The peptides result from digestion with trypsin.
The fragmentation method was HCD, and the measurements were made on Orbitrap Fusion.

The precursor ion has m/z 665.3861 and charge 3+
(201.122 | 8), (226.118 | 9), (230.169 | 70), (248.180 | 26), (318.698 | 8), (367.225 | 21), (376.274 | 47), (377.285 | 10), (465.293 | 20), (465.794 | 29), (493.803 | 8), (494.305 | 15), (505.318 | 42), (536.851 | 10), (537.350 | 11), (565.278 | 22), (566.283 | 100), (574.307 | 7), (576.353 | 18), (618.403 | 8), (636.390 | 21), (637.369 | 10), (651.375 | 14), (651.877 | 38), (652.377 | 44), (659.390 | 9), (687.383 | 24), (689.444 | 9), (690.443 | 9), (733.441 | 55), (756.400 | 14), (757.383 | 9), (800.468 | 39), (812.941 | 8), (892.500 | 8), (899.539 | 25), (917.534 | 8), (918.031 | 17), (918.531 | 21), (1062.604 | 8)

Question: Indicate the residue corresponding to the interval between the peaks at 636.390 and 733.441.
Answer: The spacing comes out at 97.051. That corresponds to proline (P), residue mass 97.053.

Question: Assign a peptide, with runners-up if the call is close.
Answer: (tmt)-TEGGILVHPQPPYK(tmt) (confidence 0.99)

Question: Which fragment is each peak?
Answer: 230.169 (whole tag), 733.441 (y4), 376.274 (y1), 800.468 (b6), 899.539 (b7), 687.383 (b5), 636.390 (y3), 367.225 (y4²⁺), 659.390 (a5), 318.698 (y3²⁺), 574.307 (b4)

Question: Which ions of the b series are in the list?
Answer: b4, b5, b6 and b7.

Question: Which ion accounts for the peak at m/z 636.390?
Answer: m/z 636.390 is labelled y3, which refers to the last 3 residues (PYK), charge 1+.

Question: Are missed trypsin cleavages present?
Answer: The peptide contains none.